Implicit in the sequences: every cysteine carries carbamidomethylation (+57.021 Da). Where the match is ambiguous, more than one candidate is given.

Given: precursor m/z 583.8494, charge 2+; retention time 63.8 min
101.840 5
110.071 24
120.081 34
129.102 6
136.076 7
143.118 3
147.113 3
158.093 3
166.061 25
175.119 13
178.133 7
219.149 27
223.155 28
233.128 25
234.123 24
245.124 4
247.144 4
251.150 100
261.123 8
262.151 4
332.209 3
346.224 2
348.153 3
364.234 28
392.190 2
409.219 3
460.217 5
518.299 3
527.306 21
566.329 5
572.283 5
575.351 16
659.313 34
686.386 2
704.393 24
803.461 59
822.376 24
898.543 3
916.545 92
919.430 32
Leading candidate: LHLVESLLSR (prob. 99%)
Mods: none | Theoretical neutral mass: 1165.6819 Da | Explained intensity: 59% | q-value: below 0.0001 | Species: Homo sapiens | Observed mass: 1165.684 Da
Fragment ions: 110.071 Imm-H | 158.093 y1-17 | 175.119 y1 | 223.155 a2 | 245.124 y2-17 | 251.150 b2 | 262.151 y2 | 346.224 b3-18 | 364.234 b3 | 518.299 y9-18^2+ | 527.306 y9^2+ | 575.351 y5 | 686.386 y6-18 | 704.393 y6 | 803.461 y7 | 898.543 y8-18 | 916.545 y8
Likely co-fragmented peptide: FVPYSYFSR (2+), giving 247.144 b2 | 409.219 y3 | 572.283 y4 | 659.313 y5 | 822.376 y6 | 919.430 y7

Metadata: Sample: Homo sapiens. The sample: strain: VCaP; material: prostate cancer cell line. Proteins were cut into peptides with trypsin. The measurements used Q Exactive Plus as the mass spectrometer and HCD for fragmentation.